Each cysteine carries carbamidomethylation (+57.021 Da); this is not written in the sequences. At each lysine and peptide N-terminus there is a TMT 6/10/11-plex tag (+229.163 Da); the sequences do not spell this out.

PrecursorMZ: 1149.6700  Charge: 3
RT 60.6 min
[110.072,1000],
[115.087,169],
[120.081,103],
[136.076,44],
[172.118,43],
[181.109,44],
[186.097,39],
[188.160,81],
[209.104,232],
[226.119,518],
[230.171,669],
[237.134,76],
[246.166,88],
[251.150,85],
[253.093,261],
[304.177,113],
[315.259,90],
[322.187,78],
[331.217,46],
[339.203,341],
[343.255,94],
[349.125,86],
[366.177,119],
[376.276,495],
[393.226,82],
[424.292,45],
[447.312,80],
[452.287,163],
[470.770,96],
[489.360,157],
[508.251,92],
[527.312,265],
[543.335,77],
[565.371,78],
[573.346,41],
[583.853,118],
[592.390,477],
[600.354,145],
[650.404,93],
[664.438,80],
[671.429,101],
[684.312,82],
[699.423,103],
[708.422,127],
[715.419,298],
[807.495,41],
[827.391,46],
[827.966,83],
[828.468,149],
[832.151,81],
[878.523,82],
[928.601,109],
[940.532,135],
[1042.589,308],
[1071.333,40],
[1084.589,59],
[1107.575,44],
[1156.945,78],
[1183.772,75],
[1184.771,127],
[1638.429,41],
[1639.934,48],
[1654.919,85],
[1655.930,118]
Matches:
1. IAEGVP[Oxidation]QLLIVLTAEPSGDDVRGPSVVLK (confidence 0.35)
Precursor neutral mass: 3445.988 Da
Assigned peaks: cleaved tag (230.171) | a1+ (315.259) | b1+ (343.255) | y1+ (376.276) | y2+ (489.360) | b3+ (543.335) | y9++ (592.390) | b4+ (600.354) | a5+ (671.429) | b5+ (699.423) | y14++ (827.966) | y14++ iso1 (828.468) | y7+ (928.601) | b7+ (940.532) | y9+ (1183.772) | y14+ (1654.919) | y14+ iso1 (1655.930)

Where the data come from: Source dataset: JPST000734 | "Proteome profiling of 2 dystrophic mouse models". The sample under study is from Mus musculus. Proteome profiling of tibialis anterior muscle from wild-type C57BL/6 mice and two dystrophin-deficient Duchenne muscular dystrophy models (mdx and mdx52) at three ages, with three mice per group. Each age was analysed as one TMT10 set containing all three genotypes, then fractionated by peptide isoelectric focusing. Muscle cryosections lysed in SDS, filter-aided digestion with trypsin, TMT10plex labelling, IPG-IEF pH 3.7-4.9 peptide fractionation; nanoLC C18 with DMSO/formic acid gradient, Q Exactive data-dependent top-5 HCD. Sample details: strain: C57BL/6 background; material: tibialis anterior muscle; health: mixed: healthy and Duchenne muscular dystrophy models; time: 16 weeks of age; multiplexed genotypes: wild type, mdx, mdx52 (3 mice each); fraction: IEF fraction 35. The digest was prepared with trypsin. Acquired on Q Exactive with HCD.